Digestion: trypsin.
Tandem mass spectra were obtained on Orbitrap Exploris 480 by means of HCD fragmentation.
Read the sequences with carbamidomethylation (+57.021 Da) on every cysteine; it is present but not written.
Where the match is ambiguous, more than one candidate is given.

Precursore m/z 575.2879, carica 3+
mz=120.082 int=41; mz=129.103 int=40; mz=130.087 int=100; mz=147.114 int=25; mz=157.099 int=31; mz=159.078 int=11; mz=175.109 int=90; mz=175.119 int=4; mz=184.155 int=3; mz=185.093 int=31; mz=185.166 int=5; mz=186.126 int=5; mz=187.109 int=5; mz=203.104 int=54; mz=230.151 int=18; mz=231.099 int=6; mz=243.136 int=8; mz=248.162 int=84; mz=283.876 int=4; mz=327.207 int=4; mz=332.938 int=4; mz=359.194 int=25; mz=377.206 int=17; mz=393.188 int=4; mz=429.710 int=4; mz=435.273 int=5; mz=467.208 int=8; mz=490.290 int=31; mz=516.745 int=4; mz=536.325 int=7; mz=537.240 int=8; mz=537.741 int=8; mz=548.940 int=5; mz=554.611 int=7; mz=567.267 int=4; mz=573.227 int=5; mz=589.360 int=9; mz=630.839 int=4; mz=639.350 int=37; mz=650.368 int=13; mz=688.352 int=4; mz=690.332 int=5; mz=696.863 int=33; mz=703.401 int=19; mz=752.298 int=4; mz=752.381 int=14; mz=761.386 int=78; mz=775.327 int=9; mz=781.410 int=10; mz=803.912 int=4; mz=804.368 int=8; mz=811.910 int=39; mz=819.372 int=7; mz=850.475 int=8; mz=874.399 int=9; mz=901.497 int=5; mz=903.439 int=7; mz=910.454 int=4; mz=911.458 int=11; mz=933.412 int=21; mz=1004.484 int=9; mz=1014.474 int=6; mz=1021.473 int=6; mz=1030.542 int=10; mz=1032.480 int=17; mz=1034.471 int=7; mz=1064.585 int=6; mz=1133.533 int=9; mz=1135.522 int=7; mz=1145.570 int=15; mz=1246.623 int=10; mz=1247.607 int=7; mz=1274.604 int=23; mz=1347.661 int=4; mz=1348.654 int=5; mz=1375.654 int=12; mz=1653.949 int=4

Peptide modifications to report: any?
No modifications to list.

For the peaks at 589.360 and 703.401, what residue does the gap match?
Observed 114.041, residue mass 114.043, matched to asparagine (N).

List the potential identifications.
TTEDGRDVFNVLETK [almost certain]

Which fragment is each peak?
mz,ion
120.082,imm(F)
129.103,y1-18
130.087,y1-17
147.114,y1
175.109,a2
185.093,b2-18
203.104,b2
230.151,y2-18
231.099,internal-TE
243.136,internal-LE
248.162,y2
327.207,internal-NVL
359.194,y3-18
377.206,y3
490.290,y4
589.360,y5
630.839,y11-17^2
639.350,y11^2
688.352,y12-17^2
696.863,y12^2
703.401,y6
752.381,y13-18^2
761.386,y13^2
775.327,b7
811.910,y14^2
850.475,y7
874.399,b8
1021.473,b9
1347.661,b12
1348.654,b12+i

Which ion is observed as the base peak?
m/z 130.087 represents y1-17, namely the last residue (K), charge 1+ after loss of ammonia.

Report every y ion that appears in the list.
y1, y2, y3, y4, y5, y6, y7, y11, y12, y13 and y14.